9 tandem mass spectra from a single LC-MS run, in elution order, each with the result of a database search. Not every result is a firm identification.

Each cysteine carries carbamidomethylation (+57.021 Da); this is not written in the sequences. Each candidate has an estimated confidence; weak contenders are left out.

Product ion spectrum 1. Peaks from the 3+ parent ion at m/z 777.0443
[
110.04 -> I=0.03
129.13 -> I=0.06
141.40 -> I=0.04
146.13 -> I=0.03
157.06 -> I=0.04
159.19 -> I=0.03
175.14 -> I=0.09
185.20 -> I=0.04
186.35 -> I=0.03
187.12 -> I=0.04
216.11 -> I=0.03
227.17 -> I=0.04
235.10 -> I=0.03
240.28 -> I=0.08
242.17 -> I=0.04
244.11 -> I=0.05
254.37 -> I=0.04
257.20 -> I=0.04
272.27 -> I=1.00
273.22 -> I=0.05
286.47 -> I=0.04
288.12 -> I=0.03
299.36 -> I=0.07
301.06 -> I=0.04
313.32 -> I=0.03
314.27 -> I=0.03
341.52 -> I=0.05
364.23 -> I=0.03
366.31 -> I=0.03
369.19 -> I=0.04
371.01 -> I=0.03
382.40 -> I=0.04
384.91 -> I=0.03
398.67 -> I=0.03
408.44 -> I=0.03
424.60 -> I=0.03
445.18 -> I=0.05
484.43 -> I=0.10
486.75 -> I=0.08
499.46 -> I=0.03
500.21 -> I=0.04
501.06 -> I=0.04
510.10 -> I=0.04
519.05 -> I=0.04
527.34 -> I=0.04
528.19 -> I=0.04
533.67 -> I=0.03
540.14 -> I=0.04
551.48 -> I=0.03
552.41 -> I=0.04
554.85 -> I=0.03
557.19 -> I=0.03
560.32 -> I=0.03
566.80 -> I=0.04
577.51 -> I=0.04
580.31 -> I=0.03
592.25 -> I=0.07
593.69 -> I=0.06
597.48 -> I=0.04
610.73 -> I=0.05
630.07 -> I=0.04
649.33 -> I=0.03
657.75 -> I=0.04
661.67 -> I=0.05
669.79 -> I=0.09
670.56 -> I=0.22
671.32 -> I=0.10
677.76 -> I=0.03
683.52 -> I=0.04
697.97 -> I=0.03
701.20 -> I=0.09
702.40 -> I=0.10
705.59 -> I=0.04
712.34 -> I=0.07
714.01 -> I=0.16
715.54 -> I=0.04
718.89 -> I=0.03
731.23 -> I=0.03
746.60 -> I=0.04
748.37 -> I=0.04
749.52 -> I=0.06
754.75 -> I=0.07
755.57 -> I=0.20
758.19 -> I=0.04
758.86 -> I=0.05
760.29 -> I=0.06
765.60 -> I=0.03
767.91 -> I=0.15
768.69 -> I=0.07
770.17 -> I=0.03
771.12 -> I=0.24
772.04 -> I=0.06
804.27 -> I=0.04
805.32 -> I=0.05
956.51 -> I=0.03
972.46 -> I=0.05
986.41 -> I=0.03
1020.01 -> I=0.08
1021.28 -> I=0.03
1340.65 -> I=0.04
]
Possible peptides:
1. QQTSSRPQASVGEPSSSGLGDPR isolated at M+1, probability 60%
2. QQTSSRPQ[Deamidated]ASVGEPSSSGLGDPR, probability 15%
3. another sequence or form, probability 25%
A deamidated peptide is hard to tell from a heavier isotope of the unmodified one.
Fragment annotation (top candidate): y2 = 272.27 | b13-H2O(2+) = 669.79 | y1 = 175.14 | y7 = 701.20 | y10(2+) = 486.75 | b2-NH3 = 240.28 | b21-H2O(2+) = 1020.01 | y10 = 972.46 | b4 = 445.18 | b2 = 257.20 | y11(2+) = 551.48 | y5 = 557.19

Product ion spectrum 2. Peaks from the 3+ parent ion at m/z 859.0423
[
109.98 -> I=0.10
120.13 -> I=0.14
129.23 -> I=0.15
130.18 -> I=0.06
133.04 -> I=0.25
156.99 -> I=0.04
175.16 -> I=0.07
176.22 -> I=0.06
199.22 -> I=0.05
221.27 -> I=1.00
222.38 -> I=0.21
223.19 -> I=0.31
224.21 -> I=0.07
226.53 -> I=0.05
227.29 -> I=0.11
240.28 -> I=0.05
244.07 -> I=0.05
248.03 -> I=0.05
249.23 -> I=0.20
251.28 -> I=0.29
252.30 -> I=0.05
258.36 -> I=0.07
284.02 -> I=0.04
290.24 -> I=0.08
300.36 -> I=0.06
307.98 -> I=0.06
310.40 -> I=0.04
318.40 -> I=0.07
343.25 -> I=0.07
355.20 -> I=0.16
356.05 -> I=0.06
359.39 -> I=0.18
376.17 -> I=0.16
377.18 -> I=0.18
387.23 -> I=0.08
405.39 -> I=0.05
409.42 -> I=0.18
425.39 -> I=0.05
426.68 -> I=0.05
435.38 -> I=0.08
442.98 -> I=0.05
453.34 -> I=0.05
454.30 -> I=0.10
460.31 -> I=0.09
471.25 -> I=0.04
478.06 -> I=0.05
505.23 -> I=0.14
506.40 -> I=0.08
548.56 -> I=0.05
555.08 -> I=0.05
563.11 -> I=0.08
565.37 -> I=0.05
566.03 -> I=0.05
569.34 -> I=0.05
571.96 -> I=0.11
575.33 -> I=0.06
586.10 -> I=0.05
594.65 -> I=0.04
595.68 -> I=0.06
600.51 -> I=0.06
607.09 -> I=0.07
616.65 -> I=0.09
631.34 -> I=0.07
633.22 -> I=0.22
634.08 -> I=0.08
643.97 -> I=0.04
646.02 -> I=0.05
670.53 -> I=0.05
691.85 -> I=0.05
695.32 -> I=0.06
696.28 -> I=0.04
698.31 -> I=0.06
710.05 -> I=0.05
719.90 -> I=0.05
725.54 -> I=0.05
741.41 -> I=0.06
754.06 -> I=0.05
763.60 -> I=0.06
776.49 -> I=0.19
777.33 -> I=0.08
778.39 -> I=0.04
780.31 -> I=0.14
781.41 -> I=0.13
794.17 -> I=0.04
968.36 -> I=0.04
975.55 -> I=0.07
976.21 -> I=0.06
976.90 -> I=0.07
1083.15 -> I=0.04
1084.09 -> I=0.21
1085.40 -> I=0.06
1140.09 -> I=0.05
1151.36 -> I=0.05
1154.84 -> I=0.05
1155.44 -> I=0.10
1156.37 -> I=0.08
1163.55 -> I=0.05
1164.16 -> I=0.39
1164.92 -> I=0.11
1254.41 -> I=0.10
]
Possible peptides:
1. TFCSEPEKVDKDN[Deamidated]EDFQESNR, probability 80%
2. TFCSEPEKVDKDNEDFQESNR isolated at M+1, probability 10%
A deamidated peptide is hard to tell from a heavier isotope of the unmodified one.
Fragment annotation (top candidate): a2 = 221.27 | y19(2+) = 1164.16 | y5 = 633.22 | y18(2+) = 1084.09 | b2 = 249.23 | b13(2+) or y19(3+) = 776.49 | y3 = 376.17 | imm F = 120.13 | y4 = 505.23 | y6 = 780.31 | y10 = 1254.41 | y19-NH3(2+) or y19-H2O(2+) = 1155.44 | y5 iso1 = 634.08 | y1 = 175.16 | y11(2+) = 691.85

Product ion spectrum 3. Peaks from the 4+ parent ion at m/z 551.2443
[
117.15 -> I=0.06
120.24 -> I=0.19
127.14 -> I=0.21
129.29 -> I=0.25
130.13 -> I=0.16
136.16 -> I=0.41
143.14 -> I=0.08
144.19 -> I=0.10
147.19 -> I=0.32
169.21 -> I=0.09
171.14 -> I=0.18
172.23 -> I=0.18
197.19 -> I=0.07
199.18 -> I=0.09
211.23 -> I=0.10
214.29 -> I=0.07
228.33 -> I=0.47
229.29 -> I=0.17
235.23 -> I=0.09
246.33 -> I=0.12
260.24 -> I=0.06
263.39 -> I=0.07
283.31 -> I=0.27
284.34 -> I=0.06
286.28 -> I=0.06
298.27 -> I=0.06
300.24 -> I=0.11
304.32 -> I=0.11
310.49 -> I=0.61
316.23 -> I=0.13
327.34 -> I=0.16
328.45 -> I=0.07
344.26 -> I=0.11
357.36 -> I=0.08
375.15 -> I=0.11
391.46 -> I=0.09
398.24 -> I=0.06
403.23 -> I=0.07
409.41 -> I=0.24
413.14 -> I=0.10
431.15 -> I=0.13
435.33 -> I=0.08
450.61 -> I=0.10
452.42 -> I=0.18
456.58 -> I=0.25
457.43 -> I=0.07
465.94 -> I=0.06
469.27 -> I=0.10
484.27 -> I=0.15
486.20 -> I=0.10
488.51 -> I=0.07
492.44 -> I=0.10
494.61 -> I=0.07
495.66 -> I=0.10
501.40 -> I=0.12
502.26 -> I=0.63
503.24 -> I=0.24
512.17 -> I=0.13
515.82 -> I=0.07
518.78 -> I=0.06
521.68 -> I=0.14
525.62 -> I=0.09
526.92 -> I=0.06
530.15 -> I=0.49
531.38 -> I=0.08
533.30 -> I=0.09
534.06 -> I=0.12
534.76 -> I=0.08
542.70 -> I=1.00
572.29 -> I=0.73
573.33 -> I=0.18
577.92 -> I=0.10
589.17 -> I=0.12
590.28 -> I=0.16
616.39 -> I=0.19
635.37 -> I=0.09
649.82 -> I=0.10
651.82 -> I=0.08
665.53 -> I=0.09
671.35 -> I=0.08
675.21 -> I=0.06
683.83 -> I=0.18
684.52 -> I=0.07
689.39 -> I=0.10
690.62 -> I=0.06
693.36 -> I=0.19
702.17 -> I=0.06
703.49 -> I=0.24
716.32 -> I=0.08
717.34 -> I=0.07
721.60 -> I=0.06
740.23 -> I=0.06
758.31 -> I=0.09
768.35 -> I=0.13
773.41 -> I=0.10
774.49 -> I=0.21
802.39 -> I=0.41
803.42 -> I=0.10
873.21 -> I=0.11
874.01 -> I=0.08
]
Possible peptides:
1. FPAEDEFPDLSSHNNHM[Oxidation]AK, probability 80%
2. another sequence or form, probability 20%
Fragment annotation: b10-H2O(2+) = 572.29 | y4 = 502.26 | y1 = 147.19 | y4 iso1 = 503.24 | y5 = 616.39 | imm F = 120.24 | y12(2+) = 683.83 | y4-H2O = 484.27 | b3 = 316.23 | b6 = 689.39 | y10(2+) = 577.92 | y11(2+) = 635.37 | b6-H2O = 671.35 | b3-H2O = 298.27

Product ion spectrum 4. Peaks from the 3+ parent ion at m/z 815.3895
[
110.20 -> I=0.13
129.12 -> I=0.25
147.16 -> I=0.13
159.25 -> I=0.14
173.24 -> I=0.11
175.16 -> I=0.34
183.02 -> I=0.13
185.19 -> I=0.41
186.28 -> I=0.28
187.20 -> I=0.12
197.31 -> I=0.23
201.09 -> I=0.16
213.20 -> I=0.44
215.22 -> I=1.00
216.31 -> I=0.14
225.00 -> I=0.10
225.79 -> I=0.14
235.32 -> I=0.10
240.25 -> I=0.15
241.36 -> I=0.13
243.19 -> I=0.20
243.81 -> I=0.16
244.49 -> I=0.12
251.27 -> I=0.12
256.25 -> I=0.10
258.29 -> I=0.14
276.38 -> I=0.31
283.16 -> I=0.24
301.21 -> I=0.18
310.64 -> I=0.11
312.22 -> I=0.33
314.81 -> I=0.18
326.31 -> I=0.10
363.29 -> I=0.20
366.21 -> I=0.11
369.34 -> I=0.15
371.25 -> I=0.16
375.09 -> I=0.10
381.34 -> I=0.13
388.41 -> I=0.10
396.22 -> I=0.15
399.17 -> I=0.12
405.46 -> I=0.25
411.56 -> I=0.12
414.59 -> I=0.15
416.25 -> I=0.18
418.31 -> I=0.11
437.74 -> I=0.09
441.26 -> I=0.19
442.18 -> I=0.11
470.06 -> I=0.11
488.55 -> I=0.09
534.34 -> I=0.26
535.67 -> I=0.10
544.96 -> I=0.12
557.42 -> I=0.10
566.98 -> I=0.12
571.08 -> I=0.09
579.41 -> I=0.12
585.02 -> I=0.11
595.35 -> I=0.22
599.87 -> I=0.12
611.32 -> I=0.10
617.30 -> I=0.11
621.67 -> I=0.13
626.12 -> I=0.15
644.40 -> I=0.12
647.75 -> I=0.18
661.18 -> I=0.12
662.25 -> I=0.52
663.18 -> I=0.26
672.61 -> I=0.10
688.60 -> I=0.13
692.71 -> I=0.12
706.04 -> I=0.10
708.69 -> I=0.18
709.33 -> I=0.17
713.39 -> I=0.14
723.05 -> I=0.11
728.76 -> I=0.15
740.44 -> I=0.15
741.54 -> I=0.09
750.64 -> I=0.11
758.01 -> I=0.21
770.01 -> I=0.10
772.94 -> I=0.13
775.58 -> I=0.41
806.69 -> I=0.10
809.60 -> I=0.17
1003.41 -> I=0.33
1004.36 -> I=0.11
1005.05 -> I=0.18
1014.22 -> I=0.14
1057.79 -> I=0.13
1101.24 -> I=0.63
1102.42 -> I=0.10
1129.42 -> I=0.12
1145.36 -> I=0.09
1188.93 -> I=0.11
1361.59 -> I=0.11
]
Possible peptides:
1. ELSSAESQLHDTQELLQEETR isolated at M+1, probability 60%
2. ELSSAESQ[Deamidated]LHDTQELLQEETR, probability 15%
3. ELSSAESQLHDTQ[Deamidated]ELLQEETR, probability 10%
4. another sequence or form, probability 15%
Fragment annotation (top candidate): a2 = 215.22 | y19(2+) = 1101.24 | y5 = 662.25 | y6 = 775.58 | y1 = 175.16 | b3-H2O = 312.22 | y2 = 276.38 | y4 = 534.34 | y5 iso1 = 663.18 | y3 = 405.46 | b2 = 243.19 | y17(2+) = 1014.22 | imm H = 110.20 | y18(2+) = 1057.79 | b4-H2O = 399.17 | y5-H2O = 644.40 | y11 = 1361.59 | b6 = 617.30 | y13(2+) = 806.69

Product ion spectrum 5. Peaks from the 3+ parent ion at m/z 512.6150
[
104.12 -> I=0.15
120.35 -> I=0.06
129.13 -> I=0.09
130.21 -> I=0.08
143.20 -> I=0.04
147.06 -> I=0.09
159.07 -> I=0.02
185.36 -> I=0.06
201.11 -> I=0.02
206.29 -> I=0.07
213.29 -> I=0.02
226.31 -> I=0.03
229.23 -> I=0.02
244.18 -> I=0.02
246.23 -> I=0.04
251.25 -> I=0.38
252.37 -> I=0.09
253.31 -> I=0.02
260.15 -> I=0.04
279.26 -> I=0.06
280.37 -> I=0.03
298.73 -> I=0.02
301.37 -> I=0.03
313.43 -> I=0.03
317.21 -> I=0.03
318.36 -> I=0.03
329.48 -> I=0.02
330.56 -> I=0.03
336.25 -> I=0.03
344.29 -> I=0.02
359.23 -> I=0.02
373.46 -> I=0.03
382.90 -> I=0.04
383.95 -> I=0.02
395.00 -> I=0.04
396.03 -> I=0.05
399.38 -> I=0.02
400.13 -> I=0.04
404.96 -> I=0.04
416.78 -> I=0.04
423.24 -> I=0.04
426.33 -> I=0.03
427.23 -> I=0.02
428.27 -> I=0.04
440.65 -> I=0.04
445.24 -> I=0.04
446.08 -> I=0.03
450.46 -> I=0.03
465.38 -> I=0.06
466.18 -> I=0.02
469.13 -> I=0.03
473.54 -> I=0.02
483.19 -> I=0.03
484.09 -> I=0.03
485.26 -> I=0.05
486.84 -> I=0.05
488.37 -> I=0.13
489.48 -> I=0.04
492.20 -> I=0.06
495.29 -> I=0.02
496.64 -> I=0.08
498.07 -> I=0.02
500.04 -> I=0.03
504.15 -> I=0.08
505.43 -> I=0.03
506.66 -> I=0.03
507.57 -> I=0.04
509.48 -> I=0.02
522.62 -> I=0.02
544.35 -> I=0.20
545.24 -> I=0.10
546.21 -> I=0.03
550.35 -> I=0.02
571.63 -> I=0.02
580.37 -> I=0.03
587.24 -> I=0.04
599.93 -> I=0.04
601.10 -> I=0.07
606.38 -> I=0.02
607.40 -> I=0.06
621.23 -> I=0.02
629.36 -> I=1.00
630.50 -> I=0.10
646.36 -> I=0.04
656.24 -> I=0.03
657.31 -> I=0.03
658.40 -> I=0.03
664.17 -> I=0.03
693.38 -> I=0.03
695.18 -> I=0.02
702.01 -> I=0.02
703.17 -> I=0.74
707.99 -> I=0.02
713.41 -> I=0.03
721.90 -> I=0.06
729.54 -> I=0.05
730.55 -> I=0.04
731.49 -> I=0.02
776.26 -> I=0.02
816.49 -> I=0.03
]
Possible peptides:
1. MFGIDKDAIVQ[Deamidated]AVK, probability 40%
2. MFGIDKDAIVQAVK isolated at M+1, probability 5%
3. another sequence or form, probability 55%
A deamidated peptide is hard to tell from a heavier isotope of the unmodified one.
Fragment annotation (top candidate): y12(2+) = 629.36 | y13(2+) = 703.17 | a2 = 251.25 | y10(2+) = 544.35 | imm M = 104.12 | y1-H2O = 129.13 | y1 = 147.06 | y2 = 246.23 | y3 = 317.21

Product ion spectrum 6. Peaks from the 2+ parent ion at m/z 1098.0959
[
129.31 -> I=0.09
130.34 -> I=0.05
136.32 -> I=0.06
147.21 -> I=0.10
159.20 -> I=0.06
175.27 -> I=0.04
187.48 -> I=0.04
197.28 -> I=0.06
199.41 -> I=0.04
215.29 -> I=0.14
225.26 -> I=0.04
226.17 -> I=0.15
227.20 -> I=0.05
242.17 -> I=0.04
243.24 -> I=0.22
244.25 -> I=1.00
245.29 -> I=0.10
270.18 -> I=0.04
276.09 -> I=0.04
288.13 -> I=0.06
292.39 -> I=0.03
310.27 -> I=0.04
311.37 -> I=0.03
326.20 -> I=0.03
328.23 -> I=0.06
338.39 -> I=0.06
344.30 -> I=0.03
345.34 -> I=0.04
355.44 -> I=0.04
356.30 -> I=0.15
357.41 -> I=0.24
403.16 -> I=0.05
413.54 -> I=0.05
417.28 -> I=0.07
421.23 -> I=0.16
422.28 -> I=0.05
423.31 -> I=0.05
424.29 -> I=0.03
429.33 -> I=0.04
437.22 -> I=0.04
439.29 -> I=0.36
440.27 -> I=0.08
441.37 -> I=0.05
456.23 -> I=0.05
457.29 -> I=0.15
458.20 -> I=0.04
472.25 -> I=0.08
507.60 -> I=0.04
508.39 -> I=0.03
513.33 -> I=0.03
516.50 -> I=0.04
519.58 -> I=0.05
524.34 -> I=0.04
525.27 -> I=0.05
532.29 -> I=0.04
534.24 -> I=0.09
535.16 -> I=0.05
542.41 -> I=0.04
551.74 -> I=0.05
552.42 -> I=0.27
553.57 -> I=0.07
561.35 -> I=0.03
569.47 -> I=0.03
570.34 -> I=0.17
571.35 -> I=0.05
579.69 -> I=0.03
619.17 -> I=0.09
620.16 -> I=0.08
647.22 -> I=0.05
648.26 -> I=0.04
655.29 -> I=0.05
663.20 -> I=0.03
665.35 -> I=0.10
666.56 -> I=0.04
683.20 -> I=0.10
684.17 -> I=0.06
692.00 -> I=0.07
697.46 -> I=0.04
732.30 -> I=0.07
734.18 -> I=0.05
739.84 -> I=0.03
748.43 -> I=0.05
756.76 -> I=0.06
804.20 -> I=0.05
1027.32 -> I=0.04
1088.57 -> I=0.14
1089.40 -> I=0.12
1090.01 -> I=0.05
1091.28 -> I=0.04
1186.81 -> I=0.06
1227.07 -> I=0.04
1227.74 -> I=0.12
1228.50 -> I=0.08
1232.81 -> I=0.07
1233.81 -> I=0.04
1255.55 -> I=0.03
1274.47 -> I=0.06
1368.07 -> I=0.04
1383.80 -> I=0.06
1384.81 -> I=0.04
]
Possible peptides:
1. EILTLLQ[Deamidated]GVHQGTGFQDIPK, probability 65%
2. EILTLLQGVHQGTGFQDIPK isolated at M+1, probability 15%
3. EILTLLQGVHQGTGFQ[Deamidated]DIPK, probability 10%
4. EILTLLQGVHQ[Deamidated]GTGFQDIPK, probability 5%
Fragment annotation (top candidate): y2 = 244.25 | b4-H2O = 439.29 | b5-H2O = 552.42 | y3 = 357.41 | b2 = 243.24 | b5 = 570.34 | b3 = 356.30 | y2-H2O or b2-NH3 = 226.17 | b4 = 457.29 | a2 = 215.29 | y11 = 1227.74 | y1 = 147.21 | b6-H2O = 665.35 | y1-H2O = 129.31 | y4 = 472.25 | b4-H2O iso1 = 440.27 | b5-H2O iso1 = 553.57 | b3-H2O = 338.39 | y13 = 1383.80 | a3 = 328.23 | b5 iso1 = 571.35 | a5 = 542.41 | b4 iso1 = 458.20 | b2-H2O = 225.26 | y13 iso1 = 1384.81 | a4 = 429.33

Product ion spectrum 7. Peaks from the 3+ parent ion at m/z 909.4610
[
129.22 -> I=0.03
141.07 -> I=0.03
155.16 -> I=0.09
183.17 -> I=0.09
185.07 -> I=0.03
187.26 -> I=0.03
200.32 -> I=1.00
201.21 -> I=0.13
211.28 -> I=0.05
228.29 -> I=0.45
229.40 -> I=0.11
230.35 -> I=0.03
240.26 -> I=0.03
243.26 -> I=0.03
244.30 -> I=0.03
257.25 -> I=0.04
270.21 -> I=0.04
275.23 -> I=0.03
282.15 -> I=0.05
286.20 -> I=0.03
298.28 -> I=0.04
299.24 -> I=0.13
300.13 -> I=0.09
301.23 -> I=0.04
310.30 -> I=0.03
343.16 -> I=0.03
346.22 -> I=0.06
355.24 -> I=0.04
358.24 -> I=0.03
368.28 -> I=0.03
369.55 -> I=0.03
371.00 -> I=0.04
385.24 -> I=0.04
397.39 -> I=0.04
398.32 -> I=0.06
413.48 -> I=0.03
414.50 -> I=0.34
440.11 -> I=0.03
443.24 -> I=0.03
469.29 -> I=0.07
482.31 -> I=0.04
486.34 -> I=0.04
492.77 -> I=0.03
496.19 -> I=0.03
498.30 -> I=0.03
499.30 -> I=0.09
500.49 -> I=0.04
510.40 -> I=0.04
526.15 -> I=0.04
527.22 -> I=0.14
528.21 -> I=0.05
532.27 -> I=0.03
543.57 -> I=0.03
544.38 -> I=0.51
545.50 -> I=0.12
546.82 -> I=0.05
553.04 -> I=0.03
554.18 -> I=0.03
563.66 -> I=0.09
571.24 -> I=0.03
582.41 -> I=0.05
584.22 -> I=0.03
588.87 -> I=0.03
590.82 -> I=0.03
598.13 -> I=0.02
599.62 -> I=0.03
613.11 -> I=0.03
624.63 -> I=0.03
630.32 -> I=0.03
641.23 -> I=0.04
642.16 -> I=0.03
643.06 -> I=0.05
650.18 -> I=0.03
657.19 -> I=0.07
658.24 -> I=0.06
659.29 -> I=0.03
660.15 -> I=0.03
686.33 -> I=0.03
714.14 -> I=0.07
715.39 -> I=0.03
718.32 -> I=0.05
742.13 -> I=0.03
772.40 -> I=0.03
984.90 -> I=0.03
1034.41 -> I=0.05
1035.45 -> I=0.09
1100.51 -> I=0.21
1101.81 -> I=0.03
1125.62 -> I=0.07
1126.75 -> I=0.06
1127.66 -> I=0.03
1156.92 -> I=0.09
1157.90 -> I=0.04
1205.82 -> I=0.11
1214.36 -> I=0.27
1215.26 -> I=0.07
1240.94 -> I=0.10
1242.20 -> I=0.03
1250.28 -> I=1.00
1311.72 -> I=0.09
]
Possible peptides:
1. NIADLMTQ[Deamidated]AGVEELDPENKIPTAQK, probability 50%
2. NIADLMTQAGVEELDPEN[Deamidated]KIPTAQK, probability 20%
3. NIADLMTQAGVEELDPENKIPTAQK isolated at M+1, probability 15%
4. another sequence or form, probability 15%
Fragment annotation (top candidate): y23(2+) = 1250.28 | a2 = 200.32 | y5 = 544.38 | b2 = 228.29 | b4 = 414.50 | y20(2+) = 1100.51 | b5 = 527.22 | b3 = 299.24 | y5 iso1 = 545.50 | y22-H2O(2+) = 1205.82 | y11 = 1240.94 | y21(2+) = 1156.92 | y10(2+) = 563.66 | y19(2+) or b19(2+) = 1035.45 | a5 = 499.30 | y10 = 1125.62 | y3 = 346.22 | y10 iso1 = 1126.75 | b5 iso1 = 528.21 | y2 = 275.23

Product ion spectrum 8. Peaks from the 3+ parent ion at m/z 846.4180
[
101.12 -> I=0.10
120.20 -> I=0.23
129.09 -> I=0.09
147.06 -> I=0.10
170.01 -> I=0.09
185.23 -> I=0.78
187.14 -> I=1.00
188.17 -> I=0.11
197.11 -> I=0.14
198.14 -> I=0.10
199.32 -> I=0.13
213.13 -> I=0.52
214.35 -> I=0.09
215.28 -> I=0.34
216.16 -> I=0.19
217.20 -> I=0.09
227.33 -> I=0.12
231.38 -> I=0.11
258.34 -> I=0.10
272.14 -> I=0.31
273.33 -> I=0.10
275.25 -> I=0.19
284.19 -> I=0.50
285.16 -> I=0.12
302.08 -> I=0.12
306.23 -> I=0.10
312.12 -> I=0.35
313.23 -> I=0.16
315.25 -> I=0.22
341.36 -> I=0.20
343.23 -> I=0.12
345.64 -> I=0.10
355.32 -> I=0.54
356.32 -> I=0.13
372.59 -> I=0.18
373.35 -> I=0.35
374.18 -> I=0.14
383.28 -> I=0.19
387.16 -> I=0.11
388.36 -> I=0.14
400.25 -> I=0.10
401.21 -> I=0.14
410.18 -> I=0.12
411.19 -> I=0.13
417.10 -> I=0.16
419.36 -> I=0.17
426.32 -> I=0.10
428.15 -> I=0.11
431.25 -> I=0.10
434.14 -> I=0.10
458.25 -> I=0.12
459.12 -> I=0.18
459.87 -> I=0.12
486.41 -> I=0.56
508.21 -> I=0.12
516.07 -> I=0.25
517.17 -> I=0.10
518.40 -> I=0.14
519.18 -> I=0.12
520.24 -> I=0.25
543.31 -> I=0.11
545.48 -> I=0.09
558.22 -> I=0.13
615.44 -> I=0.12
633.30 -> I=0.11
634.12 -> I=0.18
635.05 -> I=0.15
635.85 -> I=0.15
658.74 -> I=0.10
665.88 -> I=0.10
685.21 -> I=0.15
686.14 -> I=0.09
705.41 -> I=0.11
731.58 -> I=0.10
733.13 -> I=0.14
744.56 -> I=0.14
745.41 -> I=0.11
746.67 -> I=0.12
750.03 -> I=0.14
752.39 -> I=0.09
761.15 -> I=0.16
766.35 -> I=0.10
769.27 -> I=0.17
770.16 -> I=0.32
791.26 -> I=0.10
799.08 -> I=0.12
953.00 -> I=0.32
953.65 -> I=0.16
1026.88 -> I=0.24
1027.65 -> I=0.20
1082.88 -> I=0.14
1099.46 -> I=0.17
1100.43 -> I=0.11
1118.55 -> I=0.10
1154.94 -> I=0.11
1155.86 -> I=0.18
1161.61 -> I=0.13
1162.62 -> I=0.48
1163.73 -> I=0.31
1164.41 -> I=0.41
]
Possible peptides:
1. DVSALFPDVVNCMQ[Deamidated]TDNLELKK, probability 45%
2. DVSALFPDVVNCMQTDN[Deamidated]LELKK, probability 25%
3. DVSALFPDVVN[Deamidated]CMQTDNLELKK, probability 20%
Localization is not certain.
Fragment annotation (top candidate): a2 = 187.14 | b5 = 486.41 | b4-H2O = 355.32 | b3-H2O = 284.19 | b4 = 373.35 | b2 = 215.28 | y16(2+) = 953.00 | y17(2+) = 1026.88 | imm F = 120.20 | y2 = 275.25 | y3 = 388.36 | y6 = 744.56 | b4-H2O iso1 = 356.32 | b6-H2O = 615.44 | y1 = 147.06 | y2-NH3 = 258.34

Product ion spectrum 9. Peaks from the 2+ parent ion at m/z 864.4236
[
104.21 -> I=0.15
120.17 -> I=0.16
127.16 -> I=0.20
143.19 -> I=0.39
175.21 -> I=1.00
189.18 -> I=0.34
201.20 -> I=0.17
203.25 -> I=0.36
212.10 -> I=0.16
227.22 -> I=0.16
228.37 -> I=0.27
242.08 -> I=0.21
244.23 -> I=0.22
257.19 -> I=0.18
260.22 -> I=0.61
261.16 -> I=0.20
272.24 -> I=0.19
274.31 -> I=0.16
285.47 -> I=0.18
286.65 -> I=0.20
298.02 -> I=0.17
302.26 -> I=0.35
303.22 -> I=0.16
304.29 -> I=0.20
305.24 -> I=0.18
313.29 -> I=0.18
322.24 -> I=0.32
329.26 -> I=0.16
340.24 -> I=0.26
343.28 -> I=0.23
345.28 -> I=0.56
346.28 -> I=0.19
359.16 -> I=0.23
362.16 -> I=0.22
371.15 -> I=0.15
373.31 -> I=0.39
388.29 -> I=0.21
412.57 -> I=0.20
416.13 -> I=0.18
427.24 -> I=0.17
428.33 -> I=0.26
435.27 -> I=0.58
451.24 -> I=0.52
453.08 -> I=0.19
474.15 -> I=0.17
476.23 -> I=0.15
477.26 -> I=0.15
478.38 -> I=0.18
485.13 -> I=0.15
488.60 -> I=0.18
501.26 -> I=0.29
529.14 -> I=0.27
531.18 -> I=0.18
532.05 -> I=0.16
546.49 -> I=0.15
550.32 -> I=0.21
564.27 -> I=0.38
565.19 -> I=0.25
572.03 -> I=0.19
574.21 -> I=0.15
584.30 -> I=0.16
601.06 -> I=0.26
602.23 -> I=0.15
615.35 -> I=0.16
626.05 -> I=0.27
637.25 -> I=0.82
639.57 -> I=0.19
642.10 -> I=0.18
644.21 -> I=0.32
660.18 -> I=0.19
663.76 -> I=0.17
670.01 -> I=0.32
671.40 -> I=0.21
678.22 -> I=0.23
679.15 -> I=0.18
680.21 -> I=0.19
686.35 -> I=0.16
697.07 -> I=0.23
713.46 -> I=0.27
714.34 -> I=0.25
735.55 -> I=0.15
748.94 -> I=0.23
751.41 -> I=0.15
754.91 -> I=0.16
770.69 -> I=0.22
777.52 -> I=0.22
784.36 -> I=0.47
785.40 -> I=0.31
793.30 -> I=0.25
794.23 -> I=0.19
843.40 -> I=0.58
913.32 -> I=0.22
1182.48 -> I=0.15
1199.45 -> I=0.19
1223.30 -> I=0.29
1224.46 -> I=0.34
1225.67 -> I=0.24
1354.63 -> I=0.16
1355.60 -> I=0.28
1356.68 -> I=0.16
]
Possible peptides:
1. MGIGGLDK[Carbamyl]EFSDIFR, probability 90%
Monoisotopic mass: 1726.8349 Da | Precursor mass error: -1.3 ppm | Cleavages seen: 13 of 14
Fragment annotation: y1 = 175.21 | y5 = 637.25 | y3 = 435.27 | y6 = 784.36 | b3 = 302.26 | b2 = 189.18 | y2 = 322.24 | b7 = 644.21 | y6 iso1 = 785.40 | a6 = 501.26 | b6 = 529.14 | b4 = 359.16 | y13(2+) = 770.69 | y7 = 913.32 | a5 = 388.29 | y4 = 550.32 | y9 = 1199.45 | b5 = 416.13 | imm F = 120.17

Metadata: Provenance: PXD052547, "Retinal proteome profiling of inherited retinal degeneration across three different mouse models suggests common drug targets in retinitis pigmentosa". Organism: Mus musculus. The sample: material: retina; genotype: RhoP23H/WT heterozygous; health: retinitis pigmentosa model (autosomal dominant). The enzyme used for digestion was trypsin. The mass spectrometer used was Orbitrap Fusion Lumos, with HCD as the fragmentation method. Expect fragment mass errors of up to 0.5 m/z.